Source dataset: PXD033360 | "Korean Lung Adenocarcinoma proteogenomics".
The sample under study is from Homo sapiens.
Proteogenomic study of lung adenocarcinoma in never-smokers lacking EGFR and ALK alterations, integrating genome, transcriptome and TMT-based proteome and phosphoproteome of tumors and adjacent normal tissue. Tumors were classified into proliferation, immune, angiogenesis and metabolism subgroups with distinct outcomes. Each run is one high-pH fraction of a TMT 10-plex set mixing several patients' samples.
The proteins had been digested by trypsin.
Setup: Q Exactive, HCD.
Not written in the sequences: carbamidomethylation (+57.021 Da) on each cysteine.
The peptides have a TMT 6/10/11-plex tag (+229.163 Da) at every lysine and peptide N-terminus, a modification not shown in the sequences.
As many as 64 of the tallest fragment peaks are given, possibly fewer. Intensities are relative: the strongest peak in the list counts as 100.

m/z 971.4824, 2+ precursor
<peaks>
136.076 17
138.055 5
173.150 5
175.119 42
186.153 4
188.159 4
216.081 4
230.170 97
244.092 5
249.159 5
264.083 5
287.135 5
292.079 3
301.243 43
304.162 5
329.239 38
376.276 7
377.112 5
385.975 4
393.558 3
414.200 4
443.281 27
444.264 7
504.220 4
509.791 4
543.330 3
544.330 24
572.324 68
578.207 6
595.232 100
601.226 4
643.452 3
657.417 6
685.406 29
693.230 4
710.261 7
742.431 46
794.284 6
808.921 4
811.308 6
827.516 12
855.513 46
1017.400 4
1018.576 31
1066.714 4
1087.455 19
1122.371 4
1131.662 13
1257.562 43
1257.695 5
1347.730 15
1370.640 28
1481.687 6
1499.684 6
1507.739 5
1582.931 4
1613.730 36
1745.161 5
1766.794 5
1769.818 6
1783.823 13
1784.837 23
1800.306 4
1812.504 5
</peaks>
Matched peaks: {"y1": 175.119, "y2": 304.162, "y4": 595.232, "y5": 710.261, "y6": 811.308, "y8": 1087.455, "y10": 1257.562, "y11": 1370.640, "y12": 1499.684, "y13": 1613.730, "b1": 329.239, "b2": 443.281, "b3": 572.324, "b4": 685.406, "b5": 742.431, "b6": 855.513, "b7": 1018.576, "b8": 1131.662, "b10": 1347.730, "y2-NH3": 287.135, "y4-NH3": 578.207, "y5-NH3": 693.230, "y6-NH3": 794.284, "y12-H2O": 1481.687, "a1": 301.243, "a3": 544.330, "a4": 657.417, "a6": 827.516, "internal NE": 244.092, "internal CM-CO": 264.083, "internal CM": 292.079, "internal TDC": 377.112, "internal NEIG": 414.200, "imm. Y": 136.076, "cleaved tag": 230.170}
Possible identities:
- VNEIGIYLTDCMER 0.99
Modifications: only the fixed ones; Chemical formula: C80[13C]4H137N20[15N]O27S2; Error: -1.9 ppm; Share of listed intensity explained: 84%; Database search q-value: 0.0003; Measured neutral mass: 1940.950 Da; Residues whose order the peaks leave open: C11-M12